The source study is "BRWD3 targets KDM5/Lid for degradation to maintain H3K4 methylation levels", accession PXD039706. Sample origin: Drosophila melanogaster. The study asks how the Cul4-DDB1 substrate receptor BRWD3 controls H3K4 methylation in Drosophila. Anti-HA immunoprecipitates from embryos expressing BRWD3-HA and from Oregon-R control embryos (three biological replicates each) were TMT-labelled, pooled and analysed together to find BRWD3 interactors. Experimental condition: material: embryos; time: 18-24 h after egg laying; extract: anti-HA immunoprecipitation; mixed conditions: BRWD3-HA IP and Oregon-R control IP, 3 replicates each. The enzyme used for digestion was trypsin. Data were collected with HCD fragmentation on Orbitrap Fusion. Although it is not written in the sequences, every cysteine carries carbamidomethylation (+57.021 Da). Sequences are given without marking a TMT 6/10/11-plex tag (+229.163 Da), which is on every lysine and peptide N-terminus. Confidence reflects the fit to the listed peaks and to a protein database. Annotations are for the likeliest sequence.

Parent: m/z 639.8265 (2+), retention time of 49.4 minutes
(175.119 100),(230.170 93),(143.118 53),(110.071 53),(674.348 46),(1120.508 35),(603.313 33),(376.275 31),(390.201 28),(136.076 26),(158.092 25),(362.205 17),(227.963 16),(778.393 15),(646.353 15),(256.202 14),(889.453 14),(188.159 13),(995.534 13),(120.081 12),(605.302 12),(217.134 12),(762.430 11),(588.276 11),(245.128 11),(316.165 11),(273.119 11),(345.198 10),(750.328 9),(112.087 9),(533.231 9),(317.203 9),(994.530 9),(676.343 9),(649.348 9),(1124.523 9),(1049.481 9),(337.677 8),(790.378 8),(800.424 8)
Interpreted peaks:
| m/z | ion |
|---|---|
| 112.087 | immonium R-NH3 |
| 120.081 | immonium F |
| 158.092 | y1-NH3 |
| 175.119 | y1 |
| 230.170 | cleaved tag |
| 273.119 | y2-NH3 |
| 316.165 | int. APF |
| 362.205 | a1 |
| 390.201 | b1 |
| 588.276 | y5-NH3 |
| 603.313 | b3 |
| 605.302 | y5 |
| 646.353 | a4 |
| 674.348 | b4 |
| 676.343 | y6 |
| 790.378 | y7 |
| 889.453 | y8 |
Proposed peptides: {"CVNAPFADR": 0.99}
Modifications: only the fixed ones
Precursor mass error: -0.4 ppm
Observed mass: 1277.638 Da
Stretches of unproven order: P5-D8